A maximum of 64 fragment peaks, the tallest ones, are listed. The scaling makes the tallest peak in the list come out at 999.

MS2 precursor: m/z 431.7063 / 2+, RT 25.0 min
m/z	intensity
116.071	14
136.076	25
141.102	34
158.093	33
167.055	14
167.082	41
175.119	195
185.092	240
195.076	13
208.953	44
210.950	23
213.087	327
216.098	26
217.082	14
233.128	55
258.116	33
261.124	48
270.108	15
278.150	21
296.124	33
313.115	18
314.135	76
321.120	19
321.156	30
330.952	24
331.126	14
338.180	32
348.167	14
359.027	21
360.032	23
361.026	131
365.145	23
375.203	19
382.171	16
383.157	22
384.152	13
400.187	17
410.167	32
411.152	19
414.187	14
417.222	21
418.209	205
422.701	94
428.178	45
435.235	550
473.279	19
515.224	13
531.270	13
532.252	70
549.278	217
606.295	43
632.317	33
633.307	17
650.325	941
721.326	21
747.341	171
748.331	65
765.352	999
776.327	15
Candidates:
#1 PDTNPYR, probability 0.99
Mods: none
Elemental formula: C37H55N11O13
Cleavages seen: 6 of 6
Source protein: Phosphatidylinositol polyphosphate 5-phosphatase type IV (INPP5E, Q9NRR6)
Protein positions: 453-459
Species: Homo sapiens
Order not shown by the fragments: none
Matched peaks:
ion	m/z
y1+	175.119
y2+	338.180
y3+	435.235
y4+	549.278
y5+	650.325
y6+	765.352
b2+	213.087
b3+	314.135
b4+	428.178
y1-NH3+	158.093
y2-NH3+	321.156
y3-H2O+	417.222
y3-NH3+	418.209
y4-H2O+	531.270
y4-NH3+	532.252
y5-H2O+	632.317
y6-H2O+	747.341
y6-NH3+	748.331
b2-H2O+	195.076
b3-H2O+	296.124
b4-H2O+	410.167
b4-NH3+	411.152
a2+	185.092
parent-H2O++	422.701
internal-TN	216.098
internal-DT	217.082
internal-PY-CO	233.128
internal-PY	261.124
internal-DTN-H2O	313.115
internal-DTN	331.126
imm Y	136.076

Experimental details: Taxonomy: Homo sapiens. Note that fragmentation was by HCD.